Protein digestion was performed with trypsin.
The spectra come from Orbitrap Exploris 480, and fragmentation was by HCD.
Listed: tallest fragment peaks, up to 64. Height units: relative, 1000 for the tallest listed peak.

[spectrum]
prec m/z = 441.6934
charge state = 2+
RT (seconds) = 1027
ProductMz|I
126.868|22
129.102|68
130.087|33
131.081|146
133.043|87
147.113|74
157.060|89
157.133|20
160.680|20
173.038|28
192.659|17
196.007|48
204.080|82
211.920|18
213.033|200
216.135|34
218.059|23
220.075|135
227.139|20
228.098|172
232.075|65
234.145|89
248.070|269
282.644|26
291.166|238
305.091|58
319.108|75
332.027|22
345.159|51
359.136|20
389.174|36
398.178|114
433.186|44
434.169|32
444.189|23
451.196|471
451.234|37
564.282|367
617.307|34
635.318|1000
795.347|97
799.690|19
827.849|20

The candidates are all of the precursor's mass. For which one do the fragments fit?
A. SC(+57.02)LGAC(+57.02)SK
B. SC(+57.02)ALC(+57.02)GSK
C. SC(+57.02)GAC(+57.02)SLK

B

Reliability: very strong
Peak assignments:
y1-H2O	129.102
y1-NH3	130.087
Imm-C(cam)	133.043
y1	147.113
int C(+57.02)A-CO	204.080
y2-H2O	216.135
int C(+57.02)G	218.059
a2	220.075
int C(+57.02)A	232.075
y2	234.145
b2	248.070
y5^2	282.644
y3	291.166
int C(+57.02)GS	305.091
b3	319.108
int C(+57.02)AL	345.159
y7-H2O^2	389.174
y7^2	398.178
precursor-NH3^2	433.186
y4-NH3	434.169
y4	451.196
y5	564.282
y6-H2O	617.307
y6	635.318
y7	795.347